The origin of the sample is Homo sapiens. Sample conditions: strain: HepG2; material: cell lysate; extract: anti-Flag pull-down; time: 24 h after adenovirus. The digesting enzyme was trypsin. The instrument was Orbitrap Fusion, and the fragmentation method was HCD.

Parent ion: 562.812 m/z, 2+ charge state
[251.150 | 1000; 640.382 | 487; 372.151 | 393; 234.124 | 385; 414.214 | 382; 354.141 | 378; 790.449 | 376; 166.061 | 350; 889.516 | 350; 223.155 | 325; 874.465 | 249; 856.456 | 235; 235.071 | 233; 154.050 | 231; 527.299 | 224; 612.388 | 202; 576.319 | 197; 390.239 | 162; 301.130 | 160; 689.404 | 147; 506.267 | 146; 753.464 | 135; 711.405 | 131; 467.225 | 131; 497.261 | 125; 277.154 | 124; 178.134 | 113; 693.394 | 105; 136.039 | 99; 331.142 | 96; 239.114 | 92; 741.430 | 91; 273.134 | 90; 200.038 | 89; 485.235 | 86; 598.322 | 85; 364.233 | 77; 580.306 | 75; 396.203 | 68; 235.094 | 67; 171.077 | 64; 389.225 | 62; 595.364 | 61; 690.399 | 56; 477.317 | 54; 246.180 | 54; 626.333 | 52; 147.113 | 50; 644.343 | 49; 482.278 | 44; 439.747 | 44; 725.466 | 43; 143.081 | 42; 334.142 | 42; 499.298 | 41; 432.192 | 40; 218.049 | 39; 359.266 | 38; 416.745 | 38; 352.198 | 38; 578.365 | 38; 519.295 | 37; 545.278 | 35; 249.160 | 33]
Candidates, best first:
  LHYLLLHTD (99%)
Modifications: none
Molecular formula: C53H81N13O14
Monoisotopic mass: 1123.6026 Da
Share of listed intensity explained: 61%
Order not fixed by the main ion series: T8-D9
Labelled peaks:
[251.150 | 1000 = b2+; 640.382 | 487 = b5+; 372.151 | 393 = y3+; 234.124 | 385 = ?; 414.214 | 382 = b3+; 354.141 | 378 = y3-H2O+; 790.449 | 376 = ?; 166.061 | 350 = ?; 889.516 | 350 = ?; 223.155 | 325 = a2+; 874.465 | 249 = y7+; 856.456 | 235 = y7-H2O+; 235.071 | 233 = ?; 154.050 | 231 = ?; 527.299 | 224 = b4+; 612.388 | 202 = a5+; 576.319 | 197 = ?; 390.239 | 162 = internal YLL; 301.130 | 160 = internal HY; 689.404 | 147 = ?; 506.267 | 146 = y8++; 753.464 | 135 = b6+; 711.405 | 131 = y6+; 467.225 | 131 = y4-H2O+; 497.261 | 125 = y8-H2O++; 277.154 | 124 = internal YL; 178.134 | 113 = ?; 693.394 | 105 = y6-H2O+; 136.039 | 99 = ?; 331.142 | 96 = ?; 239.114 | 92 = internal HT; 741.430 | 91 = ?; 273.134 | 90 = internal HY-CO; 200.038 | 89 = ?; 485.235 | 86 = y4+; 598.322 | 85 = y5+; 364.233 | 77 = internal LLH; 580.306 | 75 = y5-H2O+; 396.203 | 68 = b3-H2O+; 235.094 | 67 = y2+; 171.077 | 64 = ?; 389.225 | 62 = ?; 595.364 | 61 = ?; 690.399 | 56 = ?; 477.317 | 54 = internal LLLH; 246.180 | 54 = ?; 626.333 | 52 = ?; 147.113 | 50 = ?; 644.343 | 49 = ?; 482.278 | 44 = ?; 439.747 | 44 = ?; 725.466 | 43 = ?; 143.081 | 42 = ?; 334.142 | 42 = ?; 499.298 | 41 = ?; 432.192 | 40 = ?; 218.049 | 39 = ?; 359.266 | 38 = ?; 416.745 | 38 = ?; 352.198 | 38 = internal LHT; 578.365 | 38 = ?; 519.295 | 37 = ?; 545.278 | 35 = ?; 249.160 | 33 = internal YL-CO]